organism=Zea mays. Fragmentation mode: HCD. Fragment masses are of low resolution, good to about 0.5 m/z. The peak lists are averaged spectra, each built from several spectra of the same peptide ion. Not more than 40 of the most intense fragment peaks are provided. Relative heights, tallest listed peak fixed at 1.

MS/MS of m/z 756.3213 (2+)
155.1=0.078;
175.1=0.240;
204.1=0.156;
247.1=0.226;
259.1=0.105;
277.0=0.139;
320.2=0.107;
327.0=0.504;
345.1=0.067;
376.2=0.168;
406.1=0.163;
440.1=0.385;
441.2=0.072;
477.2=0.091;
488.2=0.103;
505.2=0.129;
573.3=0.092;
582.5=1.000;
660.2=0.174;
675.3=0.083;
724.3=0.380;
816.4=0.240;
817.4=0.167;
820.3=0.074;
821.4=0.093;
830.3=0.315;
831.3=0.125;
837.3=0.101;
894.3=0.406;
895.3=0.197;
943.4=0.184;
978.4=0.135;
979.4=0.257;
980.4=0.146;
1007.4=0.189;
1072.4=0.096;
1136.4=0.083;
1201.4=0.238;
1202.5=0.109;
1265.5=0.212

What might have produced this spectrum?
VM[Oxidation]EELGLGDM[Oxidation]DDR
Conf.: 0.99

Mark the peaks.
  894.3 y8
  724.3 y6
  175.1 y1
  247.1 b2
  1265.5 y11
  895.3 y8 13C
  1007.4 y9
  376.2 b3
  505.2 b4
  837.3 y7
  477.2 a4
  1136.4 y10
  675.3 b6
  820.3 y7-NH3